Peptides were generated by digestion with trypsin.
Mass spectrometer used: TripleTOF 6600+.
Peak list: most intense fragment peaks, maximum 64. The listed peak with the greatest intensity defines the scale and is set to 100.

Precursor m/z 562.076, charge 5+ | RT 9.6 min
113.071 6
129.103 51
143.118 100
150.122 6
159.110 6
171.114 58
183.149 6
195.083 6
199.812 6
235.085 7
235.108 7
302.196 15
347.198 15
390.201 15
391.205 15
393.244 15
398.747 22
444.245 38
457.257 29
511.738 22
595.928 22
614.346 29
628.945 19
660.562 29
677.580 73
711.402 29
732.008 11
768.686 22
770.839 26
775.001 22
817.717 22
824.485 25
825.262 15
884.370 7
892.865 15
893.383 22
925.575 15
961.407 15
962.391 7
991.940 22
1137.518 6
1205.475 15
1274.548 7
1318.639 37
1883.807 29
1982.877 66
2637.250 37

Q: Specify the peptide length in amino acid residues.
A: 25 amino acid residues.

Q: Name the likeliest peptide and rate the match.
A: VASVKEPIVVEDHEHDQDHNAGQPR
ID confidence: secure, 99%

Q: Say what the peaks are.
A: 143.118 -> a2, 171.114 -> b2, 347.198 -> b7-H2O++, 390.201 -> y7++, 444.245 -> int. SVKE, 457.257 -> y4, 511.738 -> y9++, 614.346 -> b6, 711.402 -> b7, 770.839 -> y13++, 824.485 -> b8, 884.370 -> y15-NH3++, 892.865 -> y15++, 991.940 -> y17++, 1137.518 -> y10, 1274.548 -> y11, 1318.639 -> y23++, 1883.807 -> y16, 1982.877 -> y17

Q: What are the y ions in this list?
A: y4, y7, y9, y10, y11, y13, y15, y16, y17 and y23.

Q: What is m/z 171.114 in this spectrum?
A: You are looking at b2 at m/z 171.114, which corresponds to the first 2 residues (VA), charge 1+.

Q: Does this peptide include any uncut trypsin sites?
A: 1 altogether: after K5.